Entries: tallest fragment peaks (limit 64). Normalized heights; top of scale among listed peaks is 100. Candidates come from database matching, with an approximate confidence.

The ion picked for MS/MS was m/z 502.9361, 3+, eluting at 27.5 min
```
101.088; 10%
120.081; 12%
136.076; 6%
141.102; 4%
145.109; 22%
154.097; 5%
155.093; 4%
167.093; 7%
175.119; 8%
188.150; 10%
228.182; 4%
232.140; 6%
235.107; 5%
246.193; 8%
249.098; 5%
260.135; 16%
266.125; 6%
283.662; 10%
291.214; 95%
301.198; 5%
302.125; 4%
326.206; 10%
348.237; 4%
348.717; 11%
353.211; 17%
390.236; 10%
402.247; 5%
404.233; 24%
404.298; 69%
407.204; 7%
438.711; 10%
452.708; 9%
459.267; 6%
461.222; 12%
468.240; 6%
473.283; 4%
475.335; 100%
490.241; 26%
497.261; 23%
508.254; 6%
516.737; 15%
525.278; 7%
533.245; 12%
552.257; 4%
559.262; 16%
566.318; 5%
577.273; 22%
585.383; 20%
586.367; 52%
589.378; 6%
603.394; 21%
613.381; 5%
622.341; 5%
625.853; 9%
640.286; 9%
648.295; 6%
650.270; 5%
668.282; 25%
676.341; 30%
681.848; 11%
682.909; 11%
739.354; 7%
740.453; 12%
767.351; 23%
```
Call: (itraq4)-DFTC(cam)VHQALK(itraq4) [secure]
Modified residues: an iTRAQ 4-plex tag on the N-terminus, carbamidomethylation on C4 and an iTRAQ 4-plex tag on K10
Precursor error: -2.6 ppm
Share of listed intensity explained: 62%
Cleavages seen: 9 of 9
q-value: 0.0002
Protein match: Plasma protease C1 inhibitor (SERPING1, P05155)
Taxon: Homo sapiens
Matched peaks: y1 = 291.214; y2 = 404.298; y3 = 475.335; y4 = 603.394; y5 = 740.453; b1 = 260.135; b2 = 407.204; b3 = 508.254; b4 = 668.282; b5 = 767.351; b6++ = 452.708; b7++ = 516.737; b8++ = 552.257; y4-H2O = 585.383; y4-NH3 = 586.367; b3-H2O = 490.241; b4-H2O = 650.270; a1 = 232.140; a4 = 640.286; a5 = 739.354; precursor-NH3+++ = 497.261; int(HQ) = 266.125; immonium F = 120.081; tag ion = 145.109

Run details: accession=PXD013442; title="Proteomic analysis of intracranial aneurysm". The sample was prepared from Homo sapiens. The study examines the proteomic basis of intracranial aneurysm formation, rupture and subsequent cerebral vasospasm. Pooled brain vessel tissue and serum from three patient subgroups with intracranial aneurysm and a control group without cerebrovascular disorder were compared by iTRAQ labelling, with each run holding all four groups. The sample: material: brain vessel tissue; groups in itraq mix: control and three intracranial aneurysm subgroups (pooled). Protease for the digest: trypsin. Note that the data were acquired on LTQ Orbitrap with HCD fragmentation.